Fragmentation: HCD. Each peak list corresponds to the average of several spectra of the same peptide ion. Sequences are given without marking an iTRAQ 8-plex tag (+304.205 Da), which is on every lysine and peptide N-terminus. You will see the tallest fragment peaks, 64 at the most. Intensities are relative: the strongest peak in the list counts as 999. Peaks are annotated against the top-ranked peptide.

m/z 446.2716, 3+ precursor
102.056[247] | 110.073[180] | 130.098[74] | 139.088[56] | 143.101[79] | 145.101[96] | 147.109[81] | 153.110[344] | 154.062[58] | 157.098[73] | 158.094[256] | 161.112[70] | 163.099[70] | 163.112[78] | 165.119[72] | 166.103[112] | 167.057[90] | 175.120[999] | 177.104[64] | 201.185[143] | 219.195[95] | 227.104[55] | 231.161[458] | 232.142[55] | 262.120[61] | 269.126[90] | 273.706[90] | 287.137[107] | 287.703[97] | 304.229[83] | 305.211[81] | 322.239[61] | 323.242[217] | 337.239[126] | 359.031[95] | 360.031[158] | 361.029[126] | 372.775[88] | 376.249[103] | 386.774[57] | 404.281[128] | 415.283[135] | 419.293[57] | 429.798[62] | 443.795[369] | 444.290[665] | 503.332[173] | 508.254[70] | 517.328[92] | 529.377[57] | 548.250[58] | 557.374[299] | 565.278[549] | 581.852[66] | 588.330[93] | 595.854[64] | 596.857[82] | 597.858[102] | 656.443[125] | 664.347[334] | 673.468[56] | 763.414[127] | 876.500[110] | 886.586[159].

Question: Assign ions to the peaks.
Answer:
175.120 y1
508.254 y4
565.278 y5
664.347 y6
763.414 y7
876.500 y8
231.161 b1(2+)
287.703 b2(2+)
673.468 b3
337.239 b3(2+)
386.774 b4(2+)
415.283 b5(2+)
886.586 b6
443.795 b6(2+)
517.328 b7(2+)
581.852 b8(2+)
158.094 y1-NH3
287.137 y2-NH3
548.250 y5-NH3
557.374 b2-NH3
656.443 b3-NH3
157.098 int VG
262.120 int GGF
102.056 imm(E)
305.211 whole tag

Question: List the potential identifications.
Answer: RLVVGGFER
Confidence: 0.99

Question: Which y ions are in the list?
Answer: y1, y4, y5, y6, y7 and y8.

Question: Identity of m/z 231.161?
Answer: The ion b1(2+) gives the peak at m/z 231.161; it corresponds to the first residue (R), charge 2+.

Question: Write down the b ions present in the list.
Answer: b1, b2, b3, b4, b5, b6, b7 and b8.

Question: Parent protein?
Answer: Lysine--tRNA ligase (lysS, P0A8N3), residues 246 to 254 (other genes whose proteins hold it: 1).